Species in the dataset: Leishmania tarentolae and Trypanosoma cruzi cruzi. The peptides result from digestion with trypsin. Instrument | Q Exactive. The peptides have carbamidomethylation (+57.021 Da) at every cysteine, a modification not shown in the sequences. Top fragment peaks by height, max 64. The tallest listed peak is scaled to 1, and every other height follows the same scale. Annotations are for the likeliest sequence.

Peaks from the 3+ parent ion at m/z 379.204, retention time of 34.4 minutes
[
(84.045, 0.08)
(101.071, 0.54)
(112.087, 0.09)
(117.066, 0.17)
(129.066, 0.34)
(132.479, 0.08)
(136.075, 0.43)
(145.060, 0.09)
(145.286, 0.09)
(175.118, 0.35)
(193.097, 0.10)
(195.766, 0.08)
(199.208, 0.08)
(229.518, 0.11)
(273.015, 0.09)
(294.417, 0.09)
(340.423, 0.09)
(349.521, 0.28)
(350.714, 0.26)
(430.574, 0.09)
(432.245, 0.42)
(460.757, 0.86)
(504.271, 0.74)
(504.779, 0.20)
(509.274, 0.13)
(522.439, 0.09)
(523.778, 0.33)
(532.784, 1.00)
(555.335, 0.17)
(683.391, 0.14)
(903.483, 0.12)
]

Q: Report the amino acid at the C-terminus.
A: Arginine [R].

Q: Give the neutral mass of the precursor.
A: Multiplying (m/z − 1.00728) by 3 gives a neutral mass of 1134.590 Da.

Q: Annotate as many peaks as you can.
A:
175.12,y1
350.71,y5++
432.25,y6++
460.76,y7++
504.27,y8++
532.78,y9++
129.07,b2
555.34,y4-NH3
683.39,y5-NH3
903.48,y7-NH3
523.78,y9-H2O++
101.07,a2
117.07,internal GS-CO
145.06,internal GS
84.05,immonium Q-NH3
112.09,immonium R-NH3
136.08,immonium Y

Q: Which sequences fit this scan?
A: AGSGYQQLRR, probability 99%

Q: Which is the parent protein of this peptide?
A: Mitochondrial RNA binding protein 1 (C4B63_28g112, A0A2V2VBZ1, Trypanosoma cruzi), residues 30 to 39 (shared; other genes: 3).

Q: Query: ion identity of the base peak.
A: The m/z 532.784 peak is y9++, meaning the last 9 residues (GSGYQQLRR), charge 2+.

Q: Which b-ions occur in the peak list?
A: b2.

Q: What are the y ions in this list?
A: y1, y5, y6, y7, y8 and y9.